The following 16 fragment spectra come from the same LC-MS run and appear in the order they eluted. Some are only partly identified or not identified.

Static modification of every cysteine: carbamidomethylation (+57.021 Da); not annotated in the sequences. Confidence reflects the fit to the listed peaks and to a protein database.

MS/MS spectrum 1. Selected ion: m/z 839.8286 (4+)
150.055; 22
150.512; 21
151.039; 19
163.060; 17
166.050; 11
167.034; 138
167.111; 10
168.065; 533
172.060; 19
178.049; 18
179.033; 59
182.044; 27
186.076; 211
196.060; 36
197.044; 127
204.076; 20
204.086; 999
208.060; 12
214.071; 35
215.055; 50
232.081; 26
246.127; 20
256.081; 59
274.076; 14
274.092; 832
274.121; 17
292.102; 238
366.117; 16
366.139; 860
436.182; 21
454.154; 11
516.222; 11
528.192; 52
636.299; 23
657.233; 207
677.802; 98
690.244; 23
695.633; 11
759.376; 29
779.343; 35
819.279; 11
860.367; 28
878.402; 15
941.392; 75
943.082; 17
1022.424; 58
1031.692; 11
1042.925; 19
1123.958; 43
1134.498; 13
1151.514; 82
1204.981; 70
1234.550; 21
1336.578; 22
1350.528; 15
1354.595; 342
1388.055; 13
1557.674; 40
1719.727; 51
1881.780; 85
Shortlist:
- CIN(+2204.77)QSICEK, good
Monoisotopic mass: 3355.2835 Da | Precursor error: +0.5 ppm | Cleavages seen: 3 of 8 | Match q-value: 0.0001
Ions assigned: 436.182 y3+, 636.299 y5+, 878.402 y7+, 274.121 b2+, 516.222 b4+, 246.127 a2+, 168.065 ox HexNAc-2H2O, 186.076 ox HexNAc-H2O, 204.086 ox HexNAc, 274.092 ox NeuAc-H2O, 292.102 ox NeuAc, 366.139 ox HexHexNAc, 528.192 ox Hex2HexNAc, 657.233 ox HexHexNAcNeuAc, 677.802 Y1++, 779.343 Y2++, 860.367 Y3++, 941.392 Y4++, 1022.424 Y5++, 1151.514 Y0+, 1354.595 Y1+, 1557.674 Y2+, 1719.727 Y3+, 1881.780 Y4+

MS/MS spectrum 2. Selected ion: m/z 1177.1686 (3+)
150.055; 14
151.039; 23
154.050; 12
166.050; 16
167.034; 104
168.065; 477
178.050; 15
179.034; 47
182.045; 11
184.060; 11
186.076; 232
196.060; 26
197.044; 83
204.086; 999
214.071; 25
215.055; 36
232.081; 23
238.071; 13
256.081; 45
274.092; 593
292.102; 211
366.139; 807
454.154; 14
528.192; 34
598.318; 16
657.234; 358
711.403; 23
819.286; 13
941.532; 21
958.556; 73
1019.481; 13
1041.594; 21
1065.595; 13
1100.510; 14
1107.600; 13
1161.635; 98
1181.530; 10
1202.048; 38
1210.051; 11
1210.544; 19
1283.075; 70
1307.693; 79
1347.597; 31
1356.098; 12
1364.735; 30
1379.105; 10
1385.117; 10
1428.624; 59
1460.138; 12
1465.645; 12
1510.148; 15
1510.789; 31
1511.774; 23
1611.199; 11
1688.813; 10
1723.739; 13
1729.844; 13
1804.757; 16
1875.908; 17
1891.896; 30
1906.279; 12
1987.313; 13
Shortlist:
- TPLTANITK with an N-glycan of about 2571 Da, composition not settled, good
Ions assigned: 598.318 b6+, 711.403 b7+, 168.065 ox HexNAc-2H2O, 186.076 ox HexNAc-H2O, 204.086 ox HexNAc, 274.092 ox NeuAc-H2O, 292.102 ox NeuAc, 366.139 ox HexHexNAc, 528.192 ox Hex2HexNAc, 657.234 ox HexHexNAcNeuAc, 958.556 Y0+, 1161.635 Y1+, 1307.693 Y1+Fuc+, 1364.735 Y2+, 1510.789 Y2+Fuc+, 1688.813 Y4+

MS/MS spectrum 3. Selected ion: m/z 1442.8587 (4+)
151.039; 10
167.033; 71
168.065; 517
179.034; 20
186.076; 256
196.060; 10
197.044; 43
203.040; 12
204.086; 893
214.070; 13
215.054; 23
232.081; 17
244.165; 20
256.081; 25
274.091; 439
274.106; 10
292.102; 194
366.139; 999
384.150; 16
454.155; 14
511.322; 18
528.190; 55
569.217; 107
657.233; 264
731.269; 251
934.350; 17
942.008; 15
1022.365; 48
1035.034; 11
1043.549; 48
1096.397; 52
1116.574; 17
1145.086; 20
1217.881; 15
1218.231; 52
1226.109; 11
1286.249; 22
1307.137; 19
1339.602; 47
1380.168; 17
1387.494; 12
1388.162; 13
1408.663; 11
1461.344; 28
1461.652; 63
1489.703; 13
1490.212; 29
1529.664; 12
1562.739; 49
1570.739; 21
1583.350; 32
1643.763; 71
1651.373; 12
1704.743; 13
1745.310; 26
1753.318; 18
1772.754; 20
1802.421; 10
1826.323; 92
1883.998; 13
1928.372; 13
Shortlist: unknown

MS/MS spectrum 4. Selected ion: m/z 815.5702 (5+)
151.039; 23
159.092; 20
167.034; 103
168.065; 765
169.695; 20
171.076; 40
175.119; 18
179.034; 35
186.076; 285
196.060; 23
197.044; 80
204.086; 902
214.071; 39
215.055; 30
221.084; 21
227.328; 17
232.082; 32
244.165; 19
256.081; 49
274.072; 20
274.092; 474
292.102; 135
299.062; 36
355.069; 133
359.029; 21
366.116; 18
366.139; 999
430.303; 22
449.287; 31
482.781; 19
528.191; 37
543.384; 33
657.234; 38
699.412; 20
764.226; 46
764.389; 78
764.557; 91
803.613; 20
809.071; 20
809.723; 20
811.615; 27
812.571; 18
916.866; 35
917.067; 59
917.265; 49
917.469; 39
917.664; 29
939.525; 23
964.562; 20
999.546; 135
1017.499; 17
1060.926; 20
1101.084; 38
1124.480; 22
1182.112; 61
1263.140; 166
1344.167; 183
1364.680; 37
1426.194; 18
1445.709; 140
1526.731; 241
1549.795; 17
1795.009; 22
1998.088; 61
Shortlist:
- VVLHPN(+2278.81)YSQVDIGLIK, good
Monoisotopic mass: 4072.8132 Da | Precursor error: +0.3 ppm | Cleavages seen: 3 of 15 | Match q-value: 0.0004
Ions assigned: 430.303 y4+, 543.384 y5+, 449.287 b4+, 168.065 ox HexNAc-2H2O, 186.076 ox HexNAc-H2O, 204.086 ox HexNAc, 274.092 ox NeuAc-H2O, 292.102 ox NeuAc, 366.139 ox HexHexNAc, 528.191 ox Hex2HexNAc, 657.234 ox HexHexNAcNeuAc, 999.546 Y1++, 1101.084 Y2++, 1182.112 Y3++, 1263.140 Y4++, 1344.167 Y5++, 1795.009 Y0+, 1998.088 Y1+

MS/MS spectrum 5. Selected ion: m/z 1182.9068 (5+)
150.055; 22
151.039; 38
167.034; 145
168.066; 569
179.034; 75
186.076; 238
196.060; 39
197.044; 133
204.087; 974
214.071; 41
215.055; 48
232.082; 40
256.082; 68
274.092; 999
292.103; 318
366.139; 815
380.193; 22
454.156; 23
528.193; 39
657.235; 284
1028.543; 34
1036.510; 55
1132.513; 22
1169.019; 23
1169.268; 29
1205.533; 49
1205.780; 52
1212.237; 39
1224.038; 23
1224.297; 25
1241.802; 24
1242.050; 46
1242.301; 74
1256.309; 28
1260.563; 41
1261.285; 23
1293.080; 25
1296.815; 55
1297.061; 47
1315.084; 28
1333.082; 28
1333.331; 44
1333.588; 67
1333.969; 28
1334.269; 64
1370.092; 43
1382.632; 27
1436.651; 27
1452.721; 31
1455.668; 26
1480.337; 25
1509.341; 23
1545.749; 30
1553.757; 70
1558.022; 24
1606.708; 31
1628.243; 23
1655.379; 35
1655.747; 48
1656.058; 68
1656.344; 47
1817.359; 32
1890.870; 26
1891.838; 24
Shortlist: none found

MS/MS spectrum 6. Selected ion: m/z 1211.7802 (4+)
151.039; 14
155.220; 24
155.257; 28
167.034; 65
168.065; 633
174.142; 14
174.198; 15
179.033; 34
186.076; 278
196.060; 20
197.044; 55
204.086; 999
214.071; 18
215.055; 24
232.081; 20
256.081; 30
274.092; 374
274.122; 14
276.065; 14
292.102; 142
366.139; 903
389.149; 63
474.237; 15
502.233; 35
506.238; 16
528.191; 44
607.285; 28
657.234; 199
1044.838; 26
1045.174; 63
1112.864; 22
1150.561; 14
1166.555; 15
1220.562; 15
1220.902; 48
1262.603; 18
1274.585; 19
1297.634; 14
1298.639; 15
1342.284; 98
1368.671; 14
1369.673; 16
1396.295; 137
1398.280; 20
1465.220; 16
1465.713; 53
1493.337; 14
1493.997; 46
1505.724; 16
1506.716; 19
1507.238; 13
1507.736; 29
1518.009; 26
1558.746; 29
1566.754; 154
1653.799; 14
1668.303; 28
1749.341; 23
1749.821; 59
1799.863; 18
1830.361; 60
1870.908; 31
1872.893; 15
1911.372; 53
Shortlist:
- ICDLLVANNHFAHFFAPQN(+1913.68)LTNMNK selected as M+1, good
Monoisotopic mass: 4842.0934 Da | Cleavages seen: 11 of 24 | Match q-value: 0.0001
Ions assigned: 506.238 y4+, 607.285 y5+, 274.122 b2+, 389.149 b3+, 502.233 b4+, 1150.561 b10+, 1297.634 b11+, 1368.671 b12+, 1505.724 b13+, 1799.863 b15+, 1870.908 b16+, 474.237 a4+, 168.065 ox HexNAc-2H2O, 186.076 ox HexNAc-H2O, 204.086 ox HexNAc, 274.092 ox NeuAc-H2O, 292.102 ox NeuAc, 366.139 ox HexHexNAc, 528.191 ox Hex2HexNAc, 657.234 ox HexHexNAcNeuAc, 1044.838 Y1+++, 1166.555 Y3+++, 1220.562 Y4+++, 1274.585 Y5+++, 1465.220 Y0++, 1566.754 Y1++, 1668.303 Y2++, 1830.361 Y4++, 1911.372 Y5++, 276.065 int CD, 1045.174 Y1+++ isotope, 1220.902 Y4+++ isotope, 1298.639 b11+ isotope, 1369.673 b12+ isotope, 1465.713 Y0++ isotope, 1506.716 b13+ isotope

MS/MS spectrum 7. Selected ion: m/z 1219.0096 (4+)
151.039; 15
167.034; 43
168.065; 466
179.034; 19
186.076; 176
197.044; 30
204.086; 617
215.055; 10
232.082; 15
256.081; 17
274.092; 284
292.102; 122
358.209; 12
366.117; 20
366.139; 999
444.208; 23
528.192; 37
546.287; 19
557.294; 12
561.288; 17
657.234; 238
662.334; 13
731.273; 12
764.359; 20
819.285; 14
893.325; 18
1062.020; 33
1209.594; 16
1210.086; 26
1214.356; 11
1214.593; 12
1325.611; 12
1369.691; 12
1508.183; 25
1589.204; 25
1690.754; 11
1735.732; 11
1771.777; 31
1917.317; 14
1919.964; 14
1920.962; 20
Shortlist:
- SVQEIQATFFYFTPNK plus an N-glycan near 2953 Da; its composition is open, good
Ions assigned: 358.209 y3+, 444.208 b4+, 557.294 b5+, 168.065 ox HexNAc-2H2O, 186.076 ox HexNAc-H2O, 204.086 ox HexNAc, 366.139 ox HexHexNAc, 528.192 ox Hex2HexNAc, 1062.020 Y1++, 1325.611 Y4++, 1919.964 Y0+, 1920.962 Y0+ isotope

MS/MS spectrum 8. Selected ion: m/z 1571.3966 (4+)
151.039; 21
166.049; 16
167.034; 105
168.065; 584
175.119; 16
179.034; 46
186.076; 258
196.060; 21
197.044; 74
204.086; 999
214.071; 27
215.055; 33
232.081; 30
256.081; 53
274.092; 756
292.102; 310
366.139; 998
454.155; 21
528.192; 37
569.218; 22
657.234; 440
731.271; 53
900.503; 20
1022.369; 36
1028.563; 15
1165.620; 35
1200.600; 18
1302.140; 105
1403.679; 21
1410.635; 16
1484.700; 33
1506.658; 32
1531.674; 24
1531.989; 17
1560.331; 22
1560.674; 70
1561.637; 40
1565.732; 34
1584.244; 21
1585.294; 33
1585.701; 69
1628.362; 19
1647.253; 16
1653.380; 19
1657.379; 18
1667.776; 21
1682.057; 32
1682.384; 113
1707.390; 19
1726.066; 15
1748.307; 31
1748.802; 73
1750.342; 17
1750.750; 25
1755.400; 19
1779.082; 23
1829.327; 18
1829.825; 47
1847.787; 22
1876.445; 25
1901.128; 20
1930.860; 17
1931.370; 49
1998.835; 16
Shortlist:
- FNLTETSEAEIHQSFQHLLR plus an N-glycan near 3882 Da; its composition is open, good
Ions assigned: 175.119 y1+, 900.503 y7+, 1028.563 y8+, 1165.620 y9+, 168.065 ox HexNAc-2H2O, 186.076 ox HexNAc-H2O, 204.086 ox HexNAc, 274.092 ox NeuAc-H2O, 292.102 ox NeuAc, 366.139 ox HexHexNAc, 528.192 ox Hex2HexNAc, 657.234 ox HexHexNAcNeuAc, 1200.600 Y0++, 1302.140 Y1++, 1403.679 Y2++, 1484.700 Y3++, 1565.732 Y4++

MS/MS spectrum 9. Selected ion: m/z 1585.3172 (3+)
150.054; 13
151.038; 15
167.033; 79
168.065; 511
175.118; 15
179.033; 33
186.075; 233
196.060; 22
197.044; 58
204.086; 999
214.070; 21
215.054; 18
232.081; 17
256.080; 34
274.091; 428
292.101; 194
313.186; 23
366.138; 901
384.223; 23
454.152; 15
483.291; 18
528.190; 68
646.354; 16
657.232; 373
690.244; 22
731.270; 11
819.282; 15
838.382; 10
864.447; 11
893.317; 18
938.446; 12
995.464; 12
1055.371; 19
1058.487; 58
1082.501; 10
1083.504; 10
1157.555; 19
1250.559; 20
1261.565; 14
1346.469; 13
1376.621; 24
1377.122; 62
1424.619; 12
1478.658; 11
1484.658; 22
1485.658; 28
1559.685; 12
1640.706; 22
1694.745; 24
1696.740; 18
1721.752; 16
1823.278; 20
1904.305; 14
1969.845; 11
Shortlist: not identified

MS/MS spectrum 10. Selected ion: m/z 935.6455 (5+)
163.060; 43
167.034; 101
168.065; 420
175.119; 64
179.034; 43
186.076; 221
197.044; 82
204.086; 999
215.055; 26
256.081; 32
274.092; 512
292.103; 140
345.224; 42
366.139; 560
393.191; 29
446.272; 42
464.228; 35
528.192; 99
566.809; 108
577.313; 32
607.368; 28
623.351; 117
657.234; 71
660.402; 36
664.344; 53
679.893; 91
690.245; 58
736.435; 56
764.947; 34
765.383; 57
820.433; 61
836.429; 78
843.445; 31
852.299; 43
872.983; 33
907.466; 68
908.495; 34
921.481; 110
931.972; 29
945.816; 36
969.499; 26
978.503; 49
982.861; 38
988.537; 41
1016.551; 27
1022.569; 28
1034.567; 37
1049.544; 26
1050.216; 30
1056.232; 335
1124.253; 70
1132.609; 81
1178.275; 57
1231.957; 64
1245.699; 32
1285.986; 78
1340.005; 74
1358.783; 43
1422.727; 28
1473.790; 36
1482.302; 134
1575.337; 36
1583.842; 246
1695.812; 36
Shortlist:
- LSLHRPALEDLLLGSEAN(+1710.60)LTCTLTGLR, good
Monoisotopic mass: 4673.1886 Da | Precursor error: +0.5 ppm | Cleavages seen: 15 of 26 | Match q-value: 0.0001
Ions assigned: 175.119 y1+, 345.224 y3+, 446.272 y4+, 660.402 y6+, 820.433 y7+, 921.481 y8+, 1034.567 y9+, 607.368 b5+, 1132.609 b10+, 566.809 b10++, 1245.699 b11+, 623.351 b11++, 1358.783 b12+, 679.893 b12++, 736.435 b13++, 764.947 b14++, 872.983 b16++, 908.495 b17++, 1016.551 y9-H2O+, 168.065 ox HexNAc-2H2O, 186.076 ox HexNAc-H2O, 204.086 ox HexNAc, 274.092 ox NeuAc-H2O, 292.103 ox NeuAc, 366.139 ox HexHexNAc, 528.192 ox Hex2HexNAc, 657.234 ox HexHexNAcNeuAc, 988.537 Y0+++, 1056.232 Y1+++, 1231.957 Y4+++, 1285.986 Y5+++, 1482.302 Y0++, 1583.842 Y1++

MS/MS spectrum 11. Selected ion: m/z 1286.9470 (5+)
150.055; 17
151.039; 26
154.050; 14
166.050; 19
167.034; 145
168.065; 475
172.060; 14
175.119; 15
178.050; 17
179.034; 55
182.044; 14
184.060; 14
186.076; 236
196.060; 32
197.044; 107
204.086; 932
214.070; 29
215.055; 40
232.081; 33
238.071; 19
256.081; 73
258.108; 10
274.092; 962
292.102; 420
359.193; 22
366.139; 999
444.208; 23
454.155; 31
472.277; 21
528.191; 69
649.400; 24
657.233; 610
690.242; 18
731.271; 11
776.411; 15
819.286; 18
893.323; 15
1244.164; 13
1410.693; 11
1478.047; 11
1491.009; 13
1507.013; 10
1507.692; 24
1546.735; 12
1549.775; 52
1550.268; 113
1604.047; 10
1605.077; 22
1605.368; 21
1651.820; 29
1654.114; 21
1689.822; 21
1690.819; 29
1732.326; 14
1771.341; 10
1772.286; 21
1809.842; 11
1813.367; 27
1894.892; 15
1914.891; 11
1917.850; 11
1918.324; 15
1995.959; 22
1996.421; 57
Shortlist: none found

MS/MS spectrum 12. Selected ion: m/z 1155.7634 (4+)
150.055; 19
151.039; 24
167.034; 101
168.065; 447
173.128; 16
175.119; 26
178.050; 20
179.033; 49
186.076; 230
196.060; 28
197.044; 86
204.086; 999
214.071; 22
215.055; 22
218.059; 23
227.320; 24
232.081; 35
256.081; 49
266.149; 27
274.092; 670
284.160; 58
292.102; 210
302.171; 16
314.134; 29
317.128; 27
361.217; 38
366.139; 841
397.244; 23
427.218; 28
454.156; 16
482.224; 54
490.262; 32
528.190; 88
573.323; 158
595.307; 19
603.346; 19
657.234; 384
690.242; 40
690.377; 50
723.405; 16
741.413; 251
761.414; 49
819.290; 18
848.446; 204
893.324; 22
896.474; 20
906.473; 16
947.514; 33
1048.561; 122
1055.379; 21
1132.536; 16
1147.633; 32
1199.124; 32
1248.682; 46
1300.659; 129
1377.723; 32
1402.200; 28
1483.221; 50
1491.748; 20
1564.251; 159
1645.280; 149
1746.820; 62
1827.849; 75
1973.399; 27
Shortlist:
- GCVLLSYLNETVTVSASLESVR plus an N-glycan near 2223 Da; its composition is open, good
Ions assigned: 175.119 y1+, 361.217 y3+, 490.262 y4+, 603.346 y5+, 690.377 y6+, 761.414 y7+, 848.446 y8+, 947.514 y9+, 1048.561 y10+, 1147.633 y11+, 1248.682 y12+, 1377.723 y13+, 218.059 b2+, 317.128 b3+, 906.473 b8+, 1132.536 b10-NH3+, 168.065 ox HexNAc-2H2O, 186.076 ox HexNAc-H2O, 204.086 ox HexNAc, 366.139 ox HexHexNAc, 528.190 ox Hex2HexNAc, 1199.124 Y0++, 1300.659 Y1++, 1402.200 Y2++, 1483.221 Y3++, 1564.251 Y4++, 1645.280 Y5++, 284.160 int TVT-H2O, 302.171 int TVT

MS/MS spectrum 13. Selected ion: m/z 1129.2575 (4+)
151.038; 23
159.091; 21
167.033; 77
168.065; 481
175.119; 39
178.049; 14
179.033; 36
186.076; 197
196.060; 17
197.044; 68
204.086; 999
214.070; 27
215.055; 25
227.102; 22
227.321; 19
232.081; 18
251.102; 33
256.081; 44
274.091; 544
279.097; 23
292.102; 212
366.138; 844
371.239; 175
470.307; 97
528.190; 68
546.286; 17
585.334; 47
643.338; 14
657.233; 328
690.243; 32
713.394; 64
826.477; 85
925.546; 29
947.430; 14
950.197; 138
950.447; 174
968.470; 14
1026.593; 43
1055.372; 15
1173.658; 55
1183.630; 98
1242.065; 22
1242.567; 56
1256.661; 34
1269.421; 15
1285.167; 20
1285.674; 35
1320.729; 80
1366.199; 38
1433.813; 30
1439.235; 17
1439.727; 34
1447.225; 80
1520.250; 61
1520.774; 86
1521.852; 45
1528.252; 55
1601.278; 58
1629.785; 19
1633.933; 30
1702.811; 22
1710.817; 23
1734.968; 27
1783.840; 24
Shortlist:
- VSN(+2350.83)QTLSLFFTVLQDVPVR, good
Monoisotopic mass: 4513.0039 Da | Precursor error: -0.7 ppm | Cleavages seen: 14 of 18 | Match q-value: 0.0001
Ions assigned: 175.119 y1+, 371.239 y3+, 470.307 y4+, 585.334 y5+, 713.394 y6+, 826.477 y7+, 925.546 y8+, 1026.593 y9+, 1173.658 y10+, 1320.729 y11+, 1433.813 y12+, 1633.933 y14+, 1734.968 y15+, 643.338 b6+, 168.065 ox HexNAc-2H2O, 186.076 ox HexNAc-H2O, 204.086 ox HexNAc, 274.091 ox NeuAc-H2O, 292.102 ox NeuAc, 366.138 ox HexHexNAc, 528.190 ox Hex2HexNAc, 657.233 ox HexHexNAcNeuAc, 1183.630 Y1++, 1256.661 Y1+Fuc++, 1285.167 Y2++, 1366.199 Y3++, 1447.225 Y4++, 1528.252 Y5++, 1285.674 Y2++ isotope

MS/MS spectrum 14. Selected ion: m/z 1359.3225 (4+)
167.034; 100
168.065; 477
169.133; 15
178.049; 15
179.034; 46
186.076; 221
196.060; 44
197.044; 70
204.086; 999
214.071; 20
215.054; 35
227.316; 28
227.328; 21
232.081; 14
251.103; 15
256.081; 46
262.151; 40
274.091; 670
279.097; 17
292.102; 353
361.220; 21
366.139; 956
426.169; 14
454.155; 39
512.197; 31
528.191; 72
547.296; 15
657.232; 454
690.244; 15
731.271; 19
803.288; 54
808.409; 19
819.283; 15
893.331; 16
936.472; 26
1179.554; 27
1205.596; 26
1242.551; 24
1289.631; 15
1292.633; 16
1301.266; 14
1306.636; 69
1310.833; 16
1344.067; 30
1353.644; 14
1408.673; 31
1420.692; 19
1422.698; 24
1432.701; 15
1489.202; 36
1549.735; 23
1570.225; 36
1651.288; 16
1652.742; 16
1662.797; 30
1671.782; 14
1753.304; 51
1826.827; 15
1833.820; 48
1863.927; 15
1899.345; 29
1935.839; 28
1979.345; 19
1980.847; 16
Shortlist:
- MLNTSSLLEQLNEQFNWVSR plus an N-glycan near 3024 Da; its composition is open, taking the precursor as the M+1 isotope peak, good
Ions assigned: 262.151 y2+, 361.220 y3+, 547.296 y4+, 808.409 y6+, 936.472 y7+, 1179.554 y9+, 1292.633 y10+, 1420.692 y11+, 1549.735 y12+, 168.065 ox HexNAc-2H2O, 186.076 ox HexNAc-H2O, 204.086 ox HexNAc, 274.091 ox NeuAc-H2O, 292.102 ox NeuAc, 366.139 ox HexHexNAc, 512.197 ox HexHexNAcFuc, 528.191 ox Hex2HexNAc, 657.232 ox HexHexNAcNeuAc, 1306.636 Y1++, 1489.202 Y3++, 1570.225 Y4++

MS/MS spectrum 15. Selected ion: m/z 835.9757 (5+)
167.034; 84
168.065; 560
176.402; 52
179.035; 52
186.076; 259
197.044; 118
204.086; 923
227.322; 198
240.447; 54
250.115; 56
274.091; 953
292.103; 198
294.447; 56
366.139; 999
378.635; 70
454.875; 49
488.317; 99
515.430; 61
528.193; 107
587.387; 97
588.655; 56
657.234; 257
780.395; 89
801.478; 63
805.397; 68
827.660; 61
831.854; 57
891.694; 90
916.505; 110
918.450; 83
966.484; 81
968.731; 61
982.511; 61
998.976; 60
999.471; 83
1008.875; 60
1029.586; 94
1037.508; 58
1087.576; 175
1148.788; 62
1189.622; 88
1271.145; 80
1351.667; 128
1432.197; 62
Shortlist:
- AVN(+2204.77)ITSENLIDDVVSLIR, good
Monoisotopic mass: 4174.8409 Da | Precursor error: +0.3 ppm | Cleavages seen: 5 of 17 | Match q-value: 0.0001
Ions assigned: 488.317 y4+, 587.387 y5+, 801.478 y7+, 916.505 y8+, 1029.586 y9+, 168.065 ox HexNAc-2H2O, 186.076 ox HexNAc-H2O, 204.086 ox HexNAc, 274.091 ox NeuAc-H2O, 292.103 ox NeuAc, 366.139 ox HexHexNAc, 528.193 ox Hex2HexNAc, 657.234 ox HexHexNAcNeuAc, 1087.576 Y1++, 1432.197 Y5++

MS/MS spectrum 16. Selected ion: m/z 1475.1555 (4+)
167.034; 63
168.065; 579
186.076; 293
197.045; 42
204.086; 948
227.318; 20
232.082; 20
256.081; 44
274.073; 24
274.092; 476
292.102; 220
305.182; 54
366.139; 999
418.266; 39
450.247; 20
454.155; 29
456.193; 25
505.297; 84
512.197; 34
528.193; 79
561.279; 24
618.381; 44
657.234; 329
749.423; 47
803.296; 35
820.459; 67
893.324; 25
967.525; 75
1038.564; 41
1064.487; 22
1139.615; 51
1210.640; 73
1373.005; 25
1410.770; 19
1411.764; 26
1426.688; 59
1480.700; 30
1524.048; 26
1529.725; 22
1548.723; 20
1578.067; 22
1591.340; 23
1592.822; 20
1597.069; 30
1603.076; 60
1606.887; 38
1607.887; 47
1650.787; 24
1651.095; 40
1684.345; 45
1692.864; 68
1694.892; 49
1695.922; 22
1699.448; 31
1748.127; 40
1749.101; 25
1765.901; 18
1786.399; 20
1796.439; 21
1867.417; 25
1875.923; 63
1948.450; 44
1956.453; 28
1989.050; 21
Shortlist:
- QLAHQSN(+2715.96)STNIFFSPVSIATAFAMLSLGTK, good
Monoisotopic mass: 5896.5903 Da | Precursor error: +0.4 ppm | Cleavages seen: 13 of 29 | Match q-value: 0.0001
Ions assigned: 305.182 y3+, 418.266 y4+, 505.297 y5+, 618.381 y6+, 749.423 y7+, 820.459 y8+, 967.525 y9+, 1038.564 y10+, 1139.615 y11+, 1210.640 y12+, 1410.770 y14+, 1606.887 y16+, 450.247 b4+, 561.279 b5-NH3+, 168.065 ox HexNAc-2H2O, 186.076 ox HexNAc-H2O, 204.086 ox HexNAc, 274.092 ox NeuAc-H2O, 292.102 ox NeuAc, 366.139 ox HexHexNAc, 512.197 ox HexHexNAcFuc, 528.193 ox Hex2HexNAc, 657.234 ox HexHexNAcNeuAc, 1692.864 Y1++, 1765.901 Y1+Fuc++, 1867.417 Y2+Fuc++, 1956.453 Y4++, 1411.764 y14+ isotope, 1607.887 y16+ isotope

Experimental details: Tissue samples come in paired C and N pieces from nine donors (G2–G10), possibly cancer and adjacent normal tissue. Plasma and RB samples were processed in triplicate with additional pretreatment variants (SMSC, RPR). Experimental condition: material: plasma. The proteins were cleaved with trypsin. The fragments were produced by HCD.